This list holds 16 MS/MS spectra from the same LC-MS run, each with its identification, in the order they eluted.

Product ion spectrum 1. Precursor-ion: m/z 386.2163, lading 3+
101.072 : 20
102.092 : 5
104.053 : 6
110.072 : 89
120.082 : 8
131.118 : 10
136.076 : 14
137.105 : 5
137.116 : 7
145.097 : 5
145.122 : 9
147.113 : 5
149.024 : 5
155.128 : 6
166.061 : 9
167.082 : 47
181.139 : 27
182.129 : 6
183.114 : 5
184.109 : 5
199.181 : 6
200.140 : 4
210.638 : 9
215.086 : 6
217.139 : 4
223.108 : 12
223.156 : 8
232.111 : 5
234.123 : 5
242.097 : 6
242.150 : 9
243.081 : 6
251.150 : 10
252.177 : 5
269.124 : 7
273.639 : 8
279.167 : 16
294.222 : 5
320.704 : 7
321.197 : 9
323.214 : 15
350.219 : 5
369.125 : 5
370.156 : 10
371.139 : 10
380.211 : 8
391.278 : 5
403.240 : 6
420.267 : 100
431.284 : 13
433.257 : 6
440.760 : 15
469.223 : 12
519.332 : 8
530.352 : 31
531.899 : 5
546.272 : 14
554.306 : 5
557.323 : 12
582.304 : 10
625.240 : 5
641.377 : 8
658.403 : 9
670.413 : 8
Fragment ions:
- y1, 181.14
- y2, 252.18
- y3, 323.21
- y4, 420.27
- y4^2, 210.64
- y5, 557.32
- y5^2, 279.17
- y6, 670.41
- y4-NH3, 403.24
- y8-NH3^2, 440.76
- b2-H2O, 242.10
- b2-NH3, 243.08
- b3-H2O, 370.16
- b3-NH3, 371.14
- b4-H2O, 469.22
- b5-H2O, 582.30
- a1, 101.07
- a2, 232.11
- precursor-H2O^3, 380.21
- LH-CO internal, 223.16
- LH internal, 251.15
- VLH internal, 350.22
- M immonium, 104.05
- H immonium, 110.07
Potential peptides:
1. QMQVLHPAAR[+6.0201] (0.99)

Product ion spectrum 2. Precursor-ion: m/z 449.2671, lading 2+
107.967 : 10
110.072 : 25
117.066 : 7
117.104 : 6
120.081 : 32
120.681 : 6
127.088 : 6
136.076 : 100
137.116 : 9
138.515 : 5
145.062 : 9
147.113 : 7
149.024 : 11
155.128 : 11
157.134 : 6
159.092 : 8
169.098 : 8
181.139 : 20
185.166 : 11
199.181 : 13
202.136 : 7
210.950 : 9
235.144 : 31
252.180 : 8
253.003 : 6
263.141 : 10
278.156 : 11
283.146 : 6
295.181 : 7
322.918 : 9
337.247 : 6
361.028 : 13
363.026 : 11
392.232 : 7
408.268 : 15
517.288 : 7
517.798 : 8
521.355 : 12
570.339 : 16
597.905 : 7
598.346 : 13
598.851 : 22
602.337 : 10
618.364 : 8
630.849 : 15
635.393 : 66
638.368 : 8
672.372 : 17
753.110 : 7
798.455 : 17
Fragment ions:
- y1, 181.14
- y2, 295.18
- y3, 408.27
- y4, 521.36
- y5, 635.39
- y6, 798.46
- b2, 263.14
- y2-NH3, 278.16
- y5-NH3, 618.36
- a2, 235.14
- Y immonium, 136.08
Potential peptides:
1. VYNLINR[+6.0201] (0.99)

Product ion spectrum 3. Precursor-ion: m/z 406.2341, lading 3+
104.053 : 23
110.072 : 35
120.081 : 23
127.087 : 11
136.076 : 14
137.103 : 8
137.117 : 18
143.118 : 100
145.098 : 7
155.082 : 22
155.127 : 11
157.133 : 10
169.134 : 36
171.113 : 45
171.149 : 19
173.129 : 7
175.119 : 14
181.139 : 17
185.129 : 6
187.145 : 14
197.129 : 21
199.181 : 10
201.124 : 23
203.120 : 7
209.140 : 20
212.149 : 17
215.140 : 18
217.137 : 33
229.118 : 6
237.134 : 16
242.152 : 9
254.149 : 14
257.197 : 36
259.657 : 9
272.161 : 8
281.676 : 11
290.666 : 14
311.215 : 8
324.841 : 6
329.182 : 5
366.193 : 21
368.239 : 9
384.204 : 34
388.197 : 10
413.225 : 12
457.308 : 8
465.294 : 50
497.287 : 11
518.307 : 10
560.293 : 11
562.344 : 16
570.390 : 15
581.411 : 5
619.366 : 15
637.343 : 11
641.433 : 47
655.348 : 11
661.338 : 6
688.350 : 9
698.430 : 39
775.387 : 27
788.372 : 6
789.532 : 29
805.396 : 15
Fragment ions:
- y1, 155.13
- y2, 212.15
- y3, 311.22
- y4, 368.24
- y5, 465.29
- y6, 562.34
- y6^2, 281.68
- y7, 619.37
- b2, 237.13
- b3, 384.20
- b4, 497.29
- y1-H2O, 137.12
- b3-H2O, 366.19
- b5-H2O^2, 290.67
- b6-H2O, 637.34
- a2, 209.14
- PGV internal, 254.15
- LTG internal, 272.16
- H immonium, 110.07
- F immonium, 120.08
Potential peptides:
1. HVFLTGPPGVGK[+8.0142] (0.90)

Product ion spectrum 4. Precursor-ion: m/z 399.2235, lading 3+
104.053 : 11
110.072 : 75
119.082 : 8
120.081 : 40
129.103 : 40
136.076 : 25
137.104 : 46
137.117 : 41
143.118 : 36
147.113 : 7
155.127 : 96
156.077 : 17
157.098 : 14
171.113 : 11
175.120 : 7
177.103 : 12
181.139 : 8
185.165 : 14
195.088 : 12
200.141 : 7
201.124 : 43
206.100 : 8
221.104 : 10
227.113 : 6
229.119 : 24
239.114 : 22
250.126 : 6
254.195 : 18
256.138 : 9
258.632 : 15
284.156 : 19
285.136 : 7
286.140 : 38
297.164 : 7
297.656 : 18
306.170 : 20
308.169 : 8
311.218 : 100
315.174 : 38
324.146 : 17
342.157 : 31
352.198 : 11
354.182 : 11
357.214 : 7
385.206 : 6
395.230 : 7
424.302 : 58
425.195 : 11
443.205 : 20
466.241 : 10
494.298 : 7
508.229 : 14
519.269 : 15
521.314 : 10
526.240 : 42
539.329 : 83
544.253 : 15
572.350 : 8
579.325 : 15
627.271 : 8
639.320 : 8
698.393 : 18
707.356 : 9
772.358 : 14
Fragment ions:
- y1, 155.13
- y2, 254.20
- y3, 311.22
- y4, 424.30
- y5, 539.33
- b3, 342.16
- b4, 443.21
- b5, 544.25
- b7, 772.36
- y1-H2O, 137.12
- y5-H2O, 521.31
- b3-H2O, 324.15
- b4-H2O, 425.20
- b5-H2O, 526.24
- b6-H2O, 639.32
- a2, 177.10
- GV-CO internal, 129.10
- IG-CO internal, 143.12
- GV internal, 157.10
- IG internal, 171.11
- ID-CO internal, 201.12
- HT-H2O internal, 221.10
- ID internal, 229.12
- HT internal, 239.11
- FH internal, 285.14
- DIG internal, 286.14
- DIGV internal, 385.21
- H immonium, 110.07
- F immonium, 120.08
Potential peptides:
1. GFHTTIDIGVK[+8.0142] (0.99)

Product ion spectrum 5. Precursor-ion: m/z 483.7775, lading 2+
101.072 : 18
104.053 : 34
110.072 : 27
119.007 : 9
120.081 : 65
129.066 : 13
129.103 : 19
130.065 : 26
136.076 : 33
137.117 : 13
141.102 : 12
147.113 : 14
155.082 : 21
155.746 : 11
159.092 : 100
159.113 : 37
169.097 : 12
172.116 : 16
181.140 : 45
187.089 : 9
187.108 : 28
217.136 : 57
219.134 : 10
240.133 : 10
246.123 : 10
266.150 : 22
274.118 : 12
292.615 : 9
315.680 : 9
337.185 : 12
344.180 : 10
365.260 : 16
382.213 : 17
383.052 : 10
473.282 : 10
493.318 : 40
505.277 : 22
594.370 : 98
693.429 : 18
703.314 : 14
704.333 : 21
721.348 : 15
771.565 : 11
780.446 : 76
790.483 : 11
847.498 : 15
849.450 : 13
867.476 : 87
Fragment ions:
- y1, 181.14
- y3, 365.26
- y4, 493.32
- y5, 594.37
- y6, 780.45
- y7, 867.48
- b2, 187.11
- y6-NH3^2, 382.21
- b2-H2O, 169.10
- a2, 159.11
- SW-CO internal, 246.12
- SW internal, 274.12
- Q immonium, 101.07
- W immonium, 159.09
Potential peptides:
1. VSWTQALR[+6.0201] (0.99)

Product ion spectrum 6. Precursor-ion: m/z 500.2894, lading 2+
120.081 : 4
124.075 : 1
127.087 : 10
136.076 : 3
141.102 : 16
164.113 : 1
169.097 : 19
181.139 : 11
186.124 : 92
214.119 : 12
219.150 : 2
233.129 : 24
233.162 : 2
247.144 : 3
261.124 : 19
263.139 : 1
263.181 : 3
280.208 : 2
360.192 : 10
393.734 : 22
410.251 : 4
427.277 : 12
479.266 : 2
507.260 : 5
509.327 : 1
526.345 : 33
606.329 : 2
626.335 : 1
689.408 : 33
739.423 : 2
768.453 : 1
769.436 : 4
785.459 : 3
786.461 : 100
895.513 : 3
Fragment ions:
- y1, 181.14
- y2, 280.21
- y3, 427.28
- y4, 526.35
- y5, 689.41
- y6, 786.46
- y6^2, 393.73
- b2, 214.12
- y1-NH3, 164.11
- y2-NH3, 263.18
- y3-NH3, 410.25
- y6-NH3, 769.44
- a2, 186.12
- VF-CO internal, 219.15
- PY-CO internal, 233.13
- VF internal, 247.14
- PY internal, 261.12
- YV internal, 263.14
- VPY internal, 360.19
- PYVF internal, 507.26
- PYVFV internal, 606.33
- F immonium, 120.08
- Y immonium, 136.08
Potential peptides:
1. NVPYVFVR[+6.0201] (0.99)

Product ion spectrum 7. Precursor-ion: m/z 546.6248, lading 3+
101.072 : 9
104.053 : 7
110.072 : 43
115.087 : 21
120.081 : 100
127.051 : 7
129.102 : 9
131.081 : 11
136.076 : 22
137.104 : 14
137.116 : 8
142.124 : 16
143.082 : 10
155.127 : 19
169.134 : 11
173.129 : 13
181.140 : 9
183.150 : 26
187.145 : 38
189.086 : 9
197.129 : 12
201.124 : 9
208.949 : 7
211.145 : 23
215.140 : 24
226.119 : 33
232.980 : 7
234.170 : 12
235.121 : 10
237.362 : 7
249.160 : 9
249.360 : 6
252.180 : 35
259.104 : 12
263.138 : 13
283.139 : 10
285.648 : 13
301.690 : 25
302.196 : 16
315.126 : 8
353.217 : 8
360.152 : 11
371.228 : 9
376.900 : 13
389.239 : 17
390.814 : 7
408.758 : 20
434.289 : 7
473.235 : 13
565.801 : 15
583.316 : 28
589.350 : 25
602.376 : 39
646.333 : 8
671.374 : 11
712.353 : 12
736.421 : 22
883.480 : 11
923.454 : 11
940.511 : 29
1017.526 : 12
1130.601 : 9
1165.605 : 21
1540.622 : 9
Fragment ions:
- y1, 155.13
- y2, 252.18
- y3, 389.24
- y5, 589.35
- y6, 736.42
- y7, 883.48
- y8, 940.51
- y10, 1165.61
- y10^2, 583.32
- y13^2, 712.35
- b2, 215.14
- b5, 473.24
- y1-H2O, 137.12
- y2-H2O, 234.17
- y3-H2O, 371.23
- b2-H2O, 197.13
- a2, 187.15
- SI-CO internal, 173.13
- TS internal, 189.09
- SI internal, 201.12
- PQ internal, 226.12
- HP internal, 235.12
- SGN internal, 259.10
- PQG internal, 283.14
- TSGN internal, 360.15
- Q immonium, 101.07
- H immonium, 110.07
- F immonium, 120.08
Potential peptides:
1. ITSGNPQGFFSIHPK[+8.0142] (0.99)

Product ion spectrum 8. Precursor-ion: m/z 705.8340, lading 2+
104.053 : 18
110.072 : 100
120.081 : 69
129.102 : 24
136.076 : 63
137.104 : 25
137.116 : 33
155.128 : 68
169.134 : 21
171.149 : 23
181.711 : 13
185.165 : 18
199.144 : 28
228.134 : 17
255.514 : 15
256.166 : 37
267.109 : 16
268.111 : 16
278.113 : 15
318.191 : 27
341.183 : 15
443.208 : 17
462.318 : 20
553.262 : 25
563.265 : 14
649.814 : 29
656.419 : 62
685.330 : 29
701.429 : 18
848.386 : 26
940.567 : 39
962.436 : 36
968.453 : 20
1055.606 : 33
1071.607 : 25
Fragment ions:
- y1, 155.13
- y2, 318.19
- y4, 563.27
- y7, 968.45
- y8^2, 553.26
- b4, 443.21
- b6, 685.33
- b7, 848.39
- b8, 962.44
- y1-H2O, 137.12
- HE internal, 267.11
- YN internal, 278.11
- M immonium, 104.05
- H immonium, 110.07
- F immonium, 120.08
- Y immonium, 136.08
Potential peptides:
1. ASFHELYNMYK[+8.0142] (0.99)

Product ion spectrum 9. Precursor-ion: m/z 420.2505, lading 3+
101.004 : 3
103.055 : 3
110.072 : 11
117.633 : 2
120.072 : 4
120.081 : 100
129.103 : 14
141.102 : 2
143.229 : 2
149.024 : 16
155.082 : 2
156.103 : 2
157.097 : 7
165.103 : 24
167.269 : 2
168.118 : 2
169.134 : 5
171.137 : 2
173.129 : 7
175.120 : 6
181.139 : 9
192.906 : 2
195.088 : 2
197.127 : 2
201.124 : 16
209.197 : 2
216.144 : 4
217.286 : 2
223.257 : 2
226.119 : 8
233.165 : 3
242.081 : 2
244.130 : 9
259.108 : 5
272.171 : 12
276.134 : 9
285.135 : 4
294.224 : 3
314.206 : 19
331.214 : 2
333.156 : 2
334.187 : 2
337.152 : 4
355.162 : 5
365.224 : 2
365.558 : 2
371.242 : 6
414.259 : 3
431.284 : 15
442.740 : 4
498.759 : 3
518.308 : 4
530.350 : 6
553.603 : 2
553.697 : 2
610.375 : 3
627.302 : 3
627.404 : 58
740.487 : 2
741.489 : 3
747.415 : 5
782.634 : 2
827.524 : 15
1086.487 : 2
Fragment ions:
- y1, 181.14
- y2, 294.22
- y3, 431.28
- y3^2, 216.14
- y4, 530.35
- y5, 627.40
- y5^2, 314.21
- y6, 740.49
- y7, 827.52
- y7^2, 414.26
- b2, 276.13
- b3, 333.16
- y5-NH3, 610.38
- b2-NH3, 259.11
- GV-CO internal, 129.10
- GV internal, 157.10
- PV-CO internal, 169.13
- SL-CO internal, 173.13
- PV internal, 197.13
- SL internal, 201.12
- GVS-H2O internal, 226.12
- GVS internal, 244.13
- PVH internal, 334.19
- H immonium, 110.07
- F immonium, 120.08
Potential peptides:
1. FQGVSLPVHLR[+6.0201] (0.99)

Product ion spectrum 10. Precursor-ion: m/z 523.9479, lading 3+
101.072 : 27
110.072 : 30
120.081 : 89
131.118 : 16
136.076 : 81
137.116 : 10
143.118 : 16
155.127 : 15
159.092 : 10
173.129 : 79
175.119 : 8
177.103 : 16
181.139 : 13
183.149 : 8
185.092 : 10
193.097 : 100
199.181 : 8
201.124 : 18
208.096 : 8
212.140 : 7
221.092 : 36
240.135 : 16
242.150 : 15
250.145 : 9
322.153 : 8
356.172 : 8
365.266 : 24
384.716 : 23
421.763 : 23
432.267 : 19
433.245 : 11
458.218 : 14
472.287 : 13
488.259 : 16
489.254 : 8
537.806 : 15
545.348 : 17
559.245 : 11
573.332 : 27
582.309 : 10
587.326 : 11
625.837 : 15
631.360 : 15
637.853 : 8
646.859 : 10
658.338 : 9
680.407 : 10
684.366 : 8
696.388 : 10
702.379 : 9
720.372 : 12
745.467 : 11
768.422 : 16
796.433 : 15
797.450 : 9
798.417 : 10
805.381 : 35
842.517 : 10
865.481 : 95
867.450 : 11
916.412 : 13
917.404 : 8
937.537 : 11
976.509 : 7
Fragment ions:
- y1, 181.14
- y5, 631.36
- y6, 768.42
- y6^2, 384.72
- y7, 865.48
- y7^2, 433.25
- y11^2, 625.84
- b2, 221.09
- y8-NH3, 976.51
- a2, 193.10
- SI-CO internal, 173.13
- SI internal, 201.12
- IQ internal, 242.15
- Q immonium, 101.07
- H immonium, 110.07
- F immonium, 120.08
- Y immonium, 136.08
Potential peptides:
1. GYVGSIQPHGVFFR[+6.0201] (0.85)

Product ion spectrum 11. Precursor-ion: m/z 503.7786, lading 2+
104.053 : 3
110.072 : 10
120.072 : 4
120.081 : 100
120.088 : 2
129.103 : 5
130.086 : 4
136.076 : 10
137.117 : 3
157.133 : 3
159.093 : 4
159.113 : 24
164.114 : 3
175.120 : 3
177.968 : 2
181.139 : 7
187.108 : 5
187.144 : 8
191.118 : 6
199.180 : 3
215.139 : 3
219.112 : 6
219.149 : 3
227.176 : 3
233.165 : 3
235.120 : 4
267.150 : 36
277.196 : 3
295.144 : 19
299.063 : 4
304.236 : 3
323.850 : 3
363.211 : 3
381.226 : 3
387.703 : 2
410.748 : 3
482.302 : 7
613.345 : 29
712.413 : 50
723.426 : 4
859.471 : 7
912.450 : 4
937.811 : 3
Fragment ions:
- y1, 181.14
- y4, 482.30
- y5, 613.35
- y6, 712.41
- y7, 859.47
- b2, 295.14
- y1-NH3, 164.11
- y2-NH3, 277.20
- a2, 267.15
- M immonium, 104.05
- F immonium, 120.08
Potential peptides:
1. FFVMTSLR[+6.0201] (0.99)

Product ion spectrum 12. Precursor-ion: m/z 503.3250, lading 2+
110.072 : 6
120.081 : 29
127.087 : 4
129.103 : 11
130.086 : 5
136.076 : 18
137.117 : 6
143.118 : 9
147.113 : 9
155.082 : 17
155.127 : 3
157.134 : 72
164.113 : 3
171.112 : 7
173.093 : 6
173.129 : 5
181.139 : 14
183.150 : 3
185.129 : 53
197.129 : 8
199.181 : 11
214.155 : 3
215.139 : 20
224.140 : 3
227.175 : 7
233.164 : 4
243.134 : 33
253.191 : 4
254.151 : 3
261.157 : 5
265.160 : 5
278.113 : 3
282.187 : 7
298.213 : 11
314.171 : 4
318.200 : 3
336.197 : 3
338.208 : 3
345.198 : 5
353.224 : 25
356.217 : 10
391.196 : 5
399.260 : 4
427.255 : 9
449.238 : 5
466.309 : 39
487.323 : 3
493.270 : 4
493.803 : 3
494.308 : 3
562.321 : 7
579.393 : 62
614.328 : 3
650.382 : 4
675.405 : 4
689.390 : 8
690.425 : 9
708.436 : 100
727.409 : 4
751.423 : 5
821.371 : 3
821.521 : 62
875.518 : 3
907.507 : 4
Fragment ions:
- y1, 181.14
- y2, 282.19
- y3, 353.22
- y4, 466.31
- y5, 579.39
- y6, 708.44
- y7, 821.52
- b2, 185.13
- b3, 298.21
- b4, 427.26
- y1-NH3, 164.11
- y2-NH3, 265.16
- y3-NH3, 336.20
- y6-H2O, 690.43
- a2, 157.13
- a4, 399.26
- AT-H2O internal, 155.08
- AT internal, 173.09
- LI-CO internal, 199.18
- IE-CO internal, 215.14
- LI internal, 227.18
- IE internal, 243.13
- LIE-H2O internal, 338.21
- LIE internal, 356.22
Potential peptides:
1. ALIEILATR[+6.0201] (0.99)

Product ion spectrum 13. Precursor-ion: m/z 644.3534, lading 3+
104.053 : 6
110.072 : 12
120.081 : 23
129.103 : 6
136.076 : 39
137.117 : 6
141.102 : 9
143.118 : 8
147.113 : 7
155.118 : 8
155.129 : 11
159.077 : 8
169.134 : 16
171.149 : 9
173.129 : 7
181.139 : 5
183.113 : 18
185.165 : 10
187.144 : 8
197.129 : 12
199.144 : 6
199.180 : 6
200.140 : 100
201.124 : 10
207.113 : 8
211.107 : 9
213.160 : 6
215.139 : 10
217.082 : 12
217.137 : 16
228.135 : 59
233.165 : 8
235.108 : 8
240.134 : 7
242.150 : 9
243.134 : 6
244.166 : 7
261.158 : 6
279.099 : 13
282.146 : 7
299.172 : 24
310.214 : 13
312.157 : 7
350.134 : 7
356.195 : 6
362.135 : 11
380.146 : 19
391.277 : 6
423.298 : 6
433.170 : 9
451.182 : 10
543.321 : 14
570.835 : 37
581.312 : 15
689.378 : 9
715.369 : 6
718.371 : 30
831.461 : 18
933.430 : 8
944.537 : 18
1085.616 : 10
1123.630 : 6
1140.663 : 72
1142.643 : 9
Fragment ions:
- y1, 155.13
- y6, 581.31
- y7, 718.37
- y8, 831.46
- y9, 944.54
- y11, 1140.66
- y11^2, 570.84
- b2, 228.14
- b3, 299.17
- y1-H2O, 137.12
- y11-NH3, 1123.63
- b2-NH3, 211.11
- b3-NH3, 282.15
- a2, 200.14
- PV-CO internal, 169.13
- VL-CO internal, 185.17
- TL-CO internal, 187.14
- PV internal, 197.13
- AY-CO internal, 207.11
- VL internal, 213.16
- TL internal, 215.14
- DT internal, 217.08
- AY internal, 235.11
- YD internal, 279.10
- LPV internal, 310.21
- AYD internal, 350.13
- YDT-H2O internal, 362.14
- YDT internal, 380.15
- LPVL internal, 423.30
- AYDT internal, 451.18
- H immonium, 110.07
- Y immonium, 136.08
Potential peptides:
1. NLAYDTLPVLIHGNGPTK[+8.0142] (0.90)

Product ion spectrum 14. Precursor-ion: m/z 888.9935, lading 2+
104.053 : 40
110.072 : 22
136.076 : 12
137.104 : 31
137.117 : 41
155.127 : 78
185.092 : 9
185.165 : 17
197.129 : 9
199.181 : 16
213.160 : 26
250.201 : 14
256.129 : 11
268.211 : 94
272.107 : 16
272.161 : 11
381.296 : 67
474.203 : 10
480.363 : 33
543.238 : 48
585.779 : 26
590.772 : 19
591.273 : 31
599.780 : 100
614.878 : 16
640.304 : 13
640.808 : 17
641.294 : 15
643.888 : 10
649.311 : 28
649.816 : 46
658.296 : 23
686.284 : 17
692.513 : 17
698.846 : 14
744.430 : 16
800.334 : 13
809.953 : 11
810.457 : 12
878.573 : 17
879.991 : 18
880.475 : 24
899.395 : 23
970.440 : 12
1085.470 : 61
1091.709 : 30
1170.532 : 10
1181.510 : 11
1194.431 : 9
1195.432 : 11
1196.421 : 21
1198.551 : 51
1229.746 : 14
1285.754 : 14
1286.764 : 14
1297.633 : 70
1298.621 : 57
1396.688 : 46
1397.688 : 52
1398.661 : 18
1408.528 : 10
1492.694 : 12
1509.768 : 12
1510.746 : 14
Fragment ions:
- y1, 155.13
- y2, 268.21
- y3, 381.30
- y4, 480.36
- y6, 692.51
- y8, 878.57
- y10, 1091.71
- y11^2, 614.88
- y12, 1285.75
- y14^2, 744.43
- y15^2, 809.95
- b7, 686.28
- b8, 800.33
- b9, 899.40
- b10, 970.44
- b11, 1085.47
- b11^2, 543.24
- b12, 1198.55
- b12^2, 599.78
- b13, 1297.63
- b13^2, 649.31
- b14, 1396.69
- b14^2, 698.85
- b15, 1509.77
- y1-H2O, 137.12
- y2-H2O, 250.20
- b3-H2O, 272.11
- b5-H2O, 474.20
- b12-NH3, 1181.51
- b12-H2O^2, 590.77
- b12-NH3^2, 591.27
- b13-H2O^2, 640.30
- b13-NH3^2, 640.81
- a7, 658.30
- precursor-H2O^2, 879.99
- precursor-NH3^2, 880.48
- LV-CO internal, 185.17
- LV internal, 213.16
- M immonium, 104.05
- H immonium, 110.07
- y15^2+i, 810.46
- y12+i, 1286.76
- b14+i, 1397.69
Potential peptides:
1. GTMTTGHNVADLVVILK[+8.0142] (0.99)

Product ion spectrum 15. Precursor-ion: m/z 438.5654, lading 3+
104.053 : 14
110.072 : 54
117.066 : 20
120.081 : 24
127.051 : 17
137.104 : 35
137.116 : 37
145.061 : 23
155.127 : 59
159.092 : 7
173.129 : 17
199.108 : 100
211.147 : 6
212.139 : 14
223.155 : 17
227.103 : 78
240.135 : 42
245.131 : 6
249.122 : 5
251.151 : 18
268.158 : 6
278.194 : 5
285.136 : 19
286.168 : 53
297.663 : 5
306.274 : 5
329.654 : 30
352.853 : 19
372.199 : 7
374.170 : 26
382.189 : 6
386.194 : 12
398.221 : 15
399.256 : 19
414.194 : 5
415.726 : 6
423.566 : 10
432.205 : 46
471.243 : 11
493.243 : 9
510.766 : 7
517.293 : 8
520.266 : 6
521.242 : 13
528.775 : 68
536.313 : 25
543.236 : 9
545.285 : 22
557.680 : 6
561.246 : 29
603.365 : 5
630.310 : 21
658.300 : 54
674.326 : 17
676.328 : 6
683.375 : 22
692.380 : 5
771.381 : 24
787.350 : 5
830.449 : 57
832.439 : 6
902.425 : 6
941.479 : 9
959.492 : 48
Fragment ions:
- y1, 155.13
- y2, 286.17
- y3, 399.26
- y4, 536.31
- y5, 683.38
- y6, 830.45
- y6^2, 415.73
- y7, 959.49
- y8^2, 528.78
- y8^3, 352.85
- b2, 145.06
- y1-H2O, 137.12
- y2-H2O, 268.16
- y7-H2O, 941.48
- y7-H2O^2, 471.24
- y8-NH3^2, 520.27
- b2-H2O, 127.05
- b3-H2O, 240.14
- a2, 117.07
- PE-CO internal, 199.11
- IP internal, 211.15
- HI-CO internal, 223.16
- PE internal, 227.10
- IM internal, 245.13
- HI internal, 251.15
- FH internal, 285.14
- PEF internal, 374.17
- HIM internal, 382.19
- FHI internal, 398.22
- FFH internal, 432.21
- PEFF internal, 521.24
- FFHI internal, 545.29
- EFFH internal, 561.25
- PEFFH internal, 658.30
- PEFFHI internal, 771.38
- M immonium, 104.05
- H immonium, 110.07
- F immonium, 120.08
Potential peptides:
1. GSIPEFFHIMK[+8.0142] (0.99)

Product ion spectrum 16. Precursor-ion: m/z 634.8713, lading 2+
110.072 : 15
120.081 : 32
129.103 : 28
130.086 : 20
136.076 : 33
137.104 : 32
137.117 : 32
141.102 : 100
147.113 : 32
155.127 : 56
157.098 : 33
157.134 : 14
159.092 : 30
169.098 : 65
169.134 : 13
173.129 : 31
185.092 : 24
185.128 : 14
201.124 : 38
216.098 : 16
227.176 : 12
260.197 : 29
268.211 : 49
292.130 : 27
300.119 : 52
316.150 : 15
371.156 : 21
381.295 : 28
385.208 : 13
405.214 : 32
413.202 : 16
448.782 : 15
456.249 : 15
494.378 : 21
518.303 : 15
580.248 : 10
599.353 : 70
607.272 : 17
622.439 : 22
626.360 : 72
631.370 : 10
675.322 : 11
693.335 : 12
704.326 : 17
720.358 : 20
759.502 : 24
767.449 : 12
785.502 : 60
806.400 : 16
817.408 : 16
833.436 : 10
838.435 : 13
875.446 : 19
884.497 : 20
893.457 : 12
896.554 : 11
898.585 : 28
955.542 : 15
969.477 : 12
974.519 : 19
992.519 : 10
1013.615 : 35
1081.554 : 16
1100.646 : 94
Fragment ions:
- y1, 155.13
- y2, 268.21
- y3, 381.30
- y4, 494.38
- y5, 622.44
- y6, 785.50
- y7, 898.59
- y8, 1013.62
- y9, 1100.65
- y10^2, 599.35
- b2, 169.10
- b4, 371.16
- y1-H2O, 137.12
- a2, 141.10
- precursor-NH3^2, 626.36
- PS-CO internal, 157.10
- PS internal, 185.09
- II internal, 227.18
- YQ internal, 292.13
- PSD internal, 300.12
- SDL internal, 316.15
- LYQ internal, 405.21
- PSDL internal, 413.20
- PSDLYQ internal, 704.33
- Y immonium, 136.08
Potential peptides:
1. APSDLYQIILK[+8.0142] (0.99)

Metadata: In terms of species, the sample is from Homo sapiens. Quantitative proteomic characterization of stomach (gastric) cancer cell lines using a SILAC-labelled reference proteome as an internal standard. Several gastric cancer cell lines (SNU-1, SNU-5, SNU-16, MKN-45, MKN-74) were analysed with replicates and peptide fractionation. Sample conditions: strain: SNU-1; material: cells; health: stomach cancer; fraction: fraction 7. Peptides were produced with trypsin as the protease. Precursors were fragmented using HCD; instrument: Q Exactive.